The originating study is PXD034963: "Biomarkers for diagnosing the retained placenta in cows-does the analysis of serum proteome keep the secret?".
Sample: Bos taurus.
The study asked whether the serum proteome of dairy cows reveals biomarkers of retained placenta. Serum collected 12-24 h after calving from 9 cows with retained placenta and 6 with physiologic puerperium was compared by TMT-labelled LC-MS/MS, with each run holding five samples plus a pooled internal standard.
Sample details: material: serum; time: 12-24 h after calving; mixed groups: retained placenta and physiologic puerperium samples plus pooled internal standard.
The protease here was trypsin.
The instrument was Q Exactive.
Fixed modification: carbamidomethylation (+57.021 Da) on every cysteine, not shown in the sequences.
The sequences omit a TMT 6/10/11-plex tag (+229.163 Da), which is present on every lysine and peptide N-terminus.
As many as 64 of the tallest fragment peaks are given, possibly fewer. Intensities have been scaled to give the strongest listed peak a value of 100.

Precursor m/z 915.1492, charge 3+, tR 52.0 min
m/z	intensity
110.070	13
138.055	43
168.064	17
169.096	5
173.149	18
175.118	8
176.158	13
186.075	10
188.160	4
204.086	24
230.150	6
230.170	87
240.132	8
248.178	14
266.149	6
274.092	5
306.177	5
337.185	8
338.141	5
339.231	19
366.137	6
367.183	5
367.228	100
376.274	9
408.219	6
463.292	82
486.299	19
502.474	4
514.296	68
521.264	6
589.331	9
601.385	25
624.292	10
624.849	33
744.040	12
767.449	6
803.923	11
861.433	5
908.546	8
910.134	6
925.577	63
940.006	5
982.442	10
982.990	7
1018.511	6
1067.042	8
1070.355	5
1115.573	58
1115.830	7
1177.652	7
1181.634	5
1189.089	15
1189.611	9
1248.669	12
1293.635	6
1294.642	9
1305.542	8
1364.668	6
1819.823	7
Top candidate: HFPPAAATDTAADAHDPARPGAK
Assignment confidence: 0.99
Not ruled out: n/a
Chemical formula: C115[13C]8H189N33[15N]2O36; Monoisotopic mass: 2742.4244 Da; Mass error: +0.5 ppm; Intensity explained: 70%; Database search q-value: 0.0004; Protein: Alpha-2-macroglobulin (A2M, Q7SIH1)
Annotated peaks:
m/z 110.070: imm(H)
m/z 169.096: internal-PA
m/z 230.170: cleaved tag
m/z 240.132: internal-PAA
m/z 266.149: internal-PPA
m/z 306.177: b3 2+
m/z 337.185: internal-PPAA
m/z 339.231: a1
m/z 367.228: b1
m/z 376.274: y1
m/z 408.219: internal-PPAAA
m/z 463.292: y7 2+
m/z 486.299: a2
m/z 514.296: b2
m/z 589.331: y9 2+
m/z 601.385: y4
m/z 624.849: y10 2+
m/z 803.923: y14 2+
m/z 861.433: y15 2+
m/z 908.546: y7-NH3
m/z 925.577: y7
m/z 982.990: y18 2+
m/z 1018.511: y19 2+
m/z 1067.042: y20 2+
m/z 1115.573: y21 2+
m/z 1177.652: y9
m/z 1189.089: y22 2+
m/z 1248.669: y10